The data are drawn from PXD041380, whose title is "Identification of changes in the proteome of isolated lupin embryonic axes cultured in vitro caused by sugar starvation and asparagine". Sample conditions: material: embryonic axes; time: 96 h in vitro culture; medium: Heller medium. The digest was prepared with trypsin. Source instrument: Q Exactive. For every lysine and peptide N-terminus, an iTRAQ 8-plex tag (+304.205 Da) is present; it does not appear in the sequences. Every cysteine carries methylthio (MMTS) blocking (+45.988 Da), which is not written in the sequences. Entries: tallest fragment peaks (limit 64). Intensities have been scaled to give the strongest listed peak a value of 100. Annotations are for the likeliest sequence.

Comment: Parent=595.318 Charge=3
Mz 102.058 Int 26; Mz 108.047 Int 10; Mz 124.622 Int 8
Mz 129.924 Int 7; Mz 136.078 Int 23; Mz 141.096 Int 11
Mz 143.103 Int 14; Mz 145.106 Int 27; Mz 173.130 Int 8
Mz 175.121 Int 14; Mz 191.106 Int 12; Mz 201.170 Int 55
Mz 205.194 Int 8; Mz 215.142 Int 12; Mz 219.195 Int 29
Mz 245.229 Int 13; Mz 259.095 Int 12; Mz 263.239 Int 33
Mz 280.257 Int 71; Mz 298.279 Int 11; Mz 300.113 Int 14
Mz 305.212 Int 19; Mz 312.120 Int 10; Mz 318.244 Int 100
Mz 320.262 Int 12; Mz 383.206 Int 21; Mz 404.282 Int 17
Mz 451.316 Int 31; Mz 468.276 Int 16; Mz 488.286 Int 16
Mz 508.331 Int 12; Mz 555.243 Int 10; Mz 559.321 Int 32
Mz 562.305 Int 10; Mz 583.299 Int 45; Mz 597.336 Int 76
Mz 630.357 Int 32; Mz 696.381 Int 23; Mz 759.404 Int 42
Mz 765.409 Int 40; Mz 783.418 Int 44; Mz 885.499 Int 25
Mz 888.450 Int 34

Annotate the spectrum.
175.121,y1 +R
488.286,y4 +ELA
559.321,y5 +A
630.357,y6 +A
759.404,y7 +E
888.450,y8 +E
468.276,b1 +Y
583.299,b2 +D
696.381,b3 +L
783.418,b4 +S
765.409,b4-H2O
136.078,imm. Y
305.212,cleaved tag

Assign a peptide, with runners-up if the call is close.
YDLSIEEAAELAR
Probability: 0.99

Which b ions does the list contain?
b1, b2, b3 and b4.